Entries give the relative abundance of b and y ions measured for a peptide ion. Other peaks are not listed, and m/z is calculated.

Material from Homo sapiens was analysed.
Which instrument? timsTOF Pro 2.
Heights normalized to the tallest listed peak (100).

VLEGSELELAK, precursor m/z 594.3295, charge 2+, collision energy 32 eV
{213.160, 11%} b2
{218.150, 22%} y2
{331.234, 22%} y3
{342.202, 16%} b3
{399.224, 19%} b4
{460.277, 15%} y4
{486.256, 15%} b5
{573.361, 32%} y5
{615.298, 10%} b6
{702.403, 32%} y6
{728.383, 9%} b7
{789.435, 32%} y7
{846.457, 34%} y8
{970.509, 12%} b9
{975.499, 100%} y9
{1041.546, 12%} b10
{1088.583, 13%} y10

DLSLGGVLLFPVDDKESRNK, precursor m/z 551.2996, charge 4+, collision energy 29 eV
{261.156, 92%} y2
{316.150, 50%} b3
{438.730, 29%} y7++
{496.244, 32%} y8++
{545.778, 67%} y9++
{594.304, 78%} y10++
{633.331, 53%} y5
{642.346, 48%} b7
{667.839, 82%} y11++
{724.381, 54%} y12++
{755.430, 49%} b8
{761.426, 42%} y6
{780.923, 100%} y13++
{785.430, 35%} b15++
{858.968, 65%} y15++
{868.514, 5%} b9
{876.453, 38%} y7
{1090.549, 41%} y9

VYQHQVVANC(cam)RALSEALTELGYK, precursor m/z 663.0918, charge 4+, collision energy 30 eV
{367.198, 27%} y3
{378.195, 58%} b6++
{412.232, 43%} y7++
{427.730, 57%} b7++
{480.282, 31%} y4
{609.324, 46%} y5
{656.315, 36%} b5
{710.372, 100%} y6
{755.383, 68%} b6
{770.396, 36%} b13++
{805.914, 15%} y14++
{823.456, 35%} y7
{854.452, 29%} b7
{862.935, 44%} y15++
{878.433, 45%} b15++
{894.493, 24%} y8
{898.454, 60%} y16++
{913.952, 15%} b16++
{947.988, 59%} y17++
{970.494, 20%} b17++
{1023.536, 24%} y9

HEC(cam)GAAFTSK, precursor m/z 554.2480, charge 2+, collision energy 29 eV
{234.145, 64%} y2
{553.298, 90%} y5
{681.357, 41%} y7
{773.304, 81%} b7
{841.387, 58%} y8
{874.351, 18%} b8
{970.430, 100%} y9

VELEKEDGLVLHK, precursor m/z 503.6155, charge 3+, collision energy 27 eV
{333.719, 47%} y6++
{397.256, 63%} y3
{496.324, 75%} y4
{519.801, 100%} y9++
{584.322, 17%} y10++
{609.408, 74%} y5
{640.864, 86%} y11++
{781.457, 54%} y7
{910.499, 35%} y8
{1038.594, 55%} y9

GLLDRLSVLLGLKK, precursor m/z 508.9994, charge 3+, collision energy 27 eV
{275.208, 20%} y2
{284.197, 32%} b3
{445.313, 47%} y4
{555.325, 22%} b5
{558.397, 52%} y5
{563.887, 38%} y10++
{621.401, 50%} y11++
{668.409, 18%} b6
{671.481, 33%} y6
{677.943, 100%} y12++
{734.485, 21%} y13++
{755.441, 21%} b7
{770.550, 29%} y7
{854.509, 27%} b8
{967.594, 23%} b9
{1080.678, 14%} b10